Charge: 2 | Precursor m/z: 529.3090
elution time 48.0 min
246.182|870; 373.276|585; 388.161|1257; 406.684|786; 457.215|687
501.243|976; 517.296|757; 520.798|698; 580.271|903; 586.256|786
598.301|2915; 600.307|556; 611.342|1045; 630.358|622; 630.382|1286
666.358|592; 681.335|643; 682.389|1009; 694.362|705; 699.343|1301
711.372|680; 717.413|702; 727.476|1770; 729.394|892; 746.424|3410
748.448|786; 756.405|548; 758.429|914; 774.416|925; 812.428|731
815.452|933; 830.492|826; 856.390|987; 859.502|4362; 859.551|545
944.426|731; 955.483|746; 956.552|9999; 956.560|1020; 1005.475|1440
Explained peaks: 246.182 y2 +VK; 746.424 y6; 859.502 y7 +L; 956.560 y8 +P; 586.256 b5; 699.343 b6 +L; 812.428 b7 +L; 729.394 y6-NH3; 681.335 b6-H2O; 520.798 parent-NH3++; 388.161 internal LC[Carbamidomethyl]N; 501.243 internal LC[Carbamidomethyl]NL; 598.301 internal PLC[Carbamidomethyl]NL
Proposed peptide: TPLC[Carbamidomethyl]NLLVK
Match probability: 99%
Alternative assignments: none
Modified residues: carbamidomethylation on C4 | Cleavages seen: 6 of 8 | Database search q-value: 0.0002 | Source protein: Protein C-mannosyl-transferase DPY19L1 (DPY19L1, Q2PZI1) | Residues: 644-652 | Neutral mass: 1056.603 Da

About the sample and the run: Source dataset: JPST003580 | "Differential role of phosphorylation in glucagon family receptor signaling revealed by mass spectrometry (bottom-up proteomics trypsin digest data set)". Organism(s): Homo sapiens. Recorded for this sample: strain: FreeStyle 293-F; material: cells; treatment: biotinylated GCGR agonist; dose: 1 µM; time: 10 min. The proteins underwent trypsin digestion.